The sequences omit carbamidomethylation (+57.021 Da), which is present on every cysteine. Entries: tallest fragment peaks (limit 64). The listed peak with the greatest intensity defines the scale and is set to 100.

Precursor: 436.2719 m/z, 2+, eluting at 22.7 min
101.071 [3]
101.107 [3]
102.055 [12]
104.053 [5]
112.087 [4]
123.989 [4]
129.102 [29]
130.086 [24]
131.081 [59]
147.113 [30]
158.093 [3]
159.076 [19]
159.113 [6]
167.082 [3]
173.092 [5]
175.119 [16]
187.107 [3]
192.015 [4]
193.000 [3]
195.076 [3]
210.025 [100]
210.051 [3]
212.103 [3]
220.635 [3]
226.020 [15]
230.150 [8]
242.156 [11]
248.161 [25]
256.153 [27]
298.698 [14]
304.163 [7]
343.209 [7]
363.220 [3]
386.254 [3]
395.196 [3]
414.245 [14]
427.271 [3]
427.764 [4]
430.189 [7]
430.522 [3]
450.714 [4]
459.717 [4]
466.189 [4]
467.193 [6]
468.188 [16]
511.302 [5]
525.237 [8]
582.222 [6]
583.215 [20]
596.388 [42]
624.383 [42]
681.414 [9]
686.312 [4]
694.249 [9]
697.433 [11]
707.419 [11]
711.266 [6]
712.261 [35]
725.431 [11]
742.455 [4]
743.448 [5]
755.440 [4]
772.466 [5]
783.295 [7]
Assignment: VSRAPITK [confident, 99%]
Chemical formula: C38H70N12O11
Share of listed intensity explained: 41%
Measured neutral mass: 870.529 Da
Order taken from the database: none
Peaks accounted for: 101.11 is imm K, 112.09 is imm R-NH3, 129.10 is y1-H2O, 130.09 is y1-NH3, 147.11 is y1, 159.11 is a2, 187.11 is b2, 230.15 is y2-H2O, 248.16 is y2, 256.15 is b5++, 343.21 is b3, 363.22 is b7++, 386.25 is a4, 414.25 is b4, 427.27 is precursor-H2O++, 511.30 is b5, 596.39 is a6, 624.38 is b6, 697.43 is a7, 707.42 is b7-H2O, 725.43 is b7, 755.44 is y7-NH3, 772.47 is y7

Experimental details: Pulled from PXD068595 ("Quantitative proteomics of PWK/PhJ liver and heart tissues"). Taxon: Mus musculus. Recorded for this sample: strain: PWK/PhJ; material: heart. Peptides were produced with trypsin as the protease. Acquisition details: instrument Orbitrap Exploris 480, fragmentation HCD.